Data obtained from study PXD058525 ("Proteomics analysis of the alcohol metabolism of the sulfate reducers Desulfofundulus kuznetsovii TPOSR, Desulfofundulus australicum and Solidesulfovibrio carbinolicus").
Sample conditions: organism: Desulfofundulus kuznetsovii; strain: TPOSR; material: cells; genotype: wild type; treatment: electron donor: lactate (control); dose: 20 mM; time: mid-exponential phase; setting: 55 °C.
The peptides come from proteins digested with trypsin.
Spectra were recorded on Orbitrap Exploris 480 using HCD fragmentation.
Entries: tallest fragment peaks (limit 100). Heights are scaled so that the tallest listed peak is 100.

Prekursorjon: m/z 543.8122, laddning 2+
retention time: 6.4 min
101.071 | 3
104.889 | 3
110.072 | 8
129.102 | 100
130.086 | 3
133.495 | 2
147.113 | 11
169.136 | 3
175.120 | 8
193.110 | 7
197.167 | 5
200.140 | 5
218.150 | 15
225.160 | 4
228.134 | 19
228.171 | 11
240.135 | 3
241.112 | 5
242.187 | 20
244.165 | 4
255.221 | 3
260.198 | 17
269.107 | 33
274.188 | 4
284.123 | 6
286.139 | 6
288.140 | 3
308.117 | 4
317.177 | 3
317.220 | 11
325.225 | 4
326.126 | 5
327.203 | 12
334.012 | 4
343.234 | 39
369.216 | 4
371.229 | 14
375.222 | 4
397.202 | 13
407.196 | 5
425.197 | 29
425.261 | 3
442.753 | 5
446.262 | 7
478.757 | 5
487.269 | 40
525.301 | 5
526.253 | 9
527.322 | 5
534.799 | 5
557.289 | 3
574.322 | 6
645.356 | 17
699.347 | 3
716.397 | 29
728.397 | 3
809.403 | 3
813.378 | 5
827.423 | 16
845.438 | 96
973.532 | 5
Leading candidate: LKEAAQGELK
Conf.: confident
Modifications: none
Calculated mass: 1085.6081 Da
Precursor mass error: +1.6 ppm
Bond coverage: 8 of 9
Source protein: Glyceraldehyde-3-phosphate dehydrogenase (SAMN02745218_02318, A0A1M5BUL0)
Protein positions: 261-270
Cleavage: one end was not made by the enzyme
Stretches of unproven order: G7-E8
Explained peaks: 101.071 is imm Q; 129.102 is y(1)-H2O+; 130.086 is y(1)-NH3+; 147.113 is y(1)+; 225.160 is b(2)-NH3+; 242.187 is b(2)+; 260.198 is y(2)+; 343.234 is a(3)+; 371.229 is b(3)+; 446.262 is y(4)+; 478.757 is y(9)-NH3++; 487.269 is y(9)++; 557.289 is y(5)-NH3+; 574.322 is y(5)+; 645.356 is y(6)+; 716.397 is y(7)+; 827.423 is b(8)+; 845.438 is y(8)+; 973.532 is y(9)+